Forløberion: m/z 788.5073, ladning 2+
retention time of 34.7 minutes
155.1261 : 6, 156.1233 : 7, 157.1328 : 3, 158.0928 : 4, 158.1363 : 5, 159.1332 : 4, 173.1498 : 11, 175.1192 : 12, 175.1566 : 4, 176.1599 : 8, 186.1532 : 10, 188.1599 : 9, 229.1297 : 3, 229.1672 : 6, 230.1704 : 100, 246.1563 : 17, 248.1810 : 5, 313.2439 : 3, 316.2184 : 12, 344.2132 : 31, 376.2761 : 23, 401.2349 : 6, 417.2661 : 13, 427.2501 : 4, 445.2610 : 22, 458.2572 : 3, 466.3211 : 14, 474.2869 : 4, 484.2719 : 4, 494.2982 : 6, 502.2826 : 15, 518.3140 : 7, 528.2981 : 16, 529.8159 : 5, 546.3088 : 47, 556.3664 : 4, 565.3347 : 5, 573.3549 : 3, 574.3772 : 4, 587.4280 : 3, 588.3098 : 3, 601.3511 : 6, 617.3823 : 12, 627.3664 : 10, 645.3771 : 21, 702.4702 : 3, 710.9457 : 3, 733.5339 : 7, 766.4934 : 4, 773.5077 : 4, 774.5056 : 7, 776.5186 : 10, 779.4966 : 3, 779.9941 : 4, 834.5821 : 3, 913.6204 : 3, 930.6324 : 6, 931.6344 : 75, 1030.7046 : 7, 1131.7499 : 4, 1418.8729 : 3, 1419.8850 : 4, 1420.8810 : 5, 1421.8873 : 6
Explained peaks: {"230.17": "intact tag", "316.22": "a1", "344.21": "b1", "376.28": "y1", "417.27": "a2", "427.25": "b2-H2O", "445.26": "b2", "466.32": "y4++", "518.31": "a3", "528.30": "b3-H2O", "546.31": "b3", "556.37": "internal PTK[+229.1629]", "617.38": "a4", "627.37": "b4-H2O", "645.38": "b4", "733.53": "y2", "779.50": "prec-H2O++", "779.99": "prec-NH3++", "834.58": "y3", "913.62": "y4-H2O", "931.63": "y4", "1030.70": "y5", "1131.75": "y6"}
Call: [+229.1629]-NTTVPTK[+229.1629]K[+229.1629]
How sure: 0.99
Elemental formula: C62[13C]12H129N14[15N]3O19
Theoretical neutral mass: 1574.9964 Da
Error: +2.3 ppm
Intensity explained: 65%
Bond coverage: 7 of 7

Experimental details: The origin of the sample is Emiliania huxleyi. The digesting enzyme was trypsin. Data were collected with HCD fragmentation on Q Exactive HF.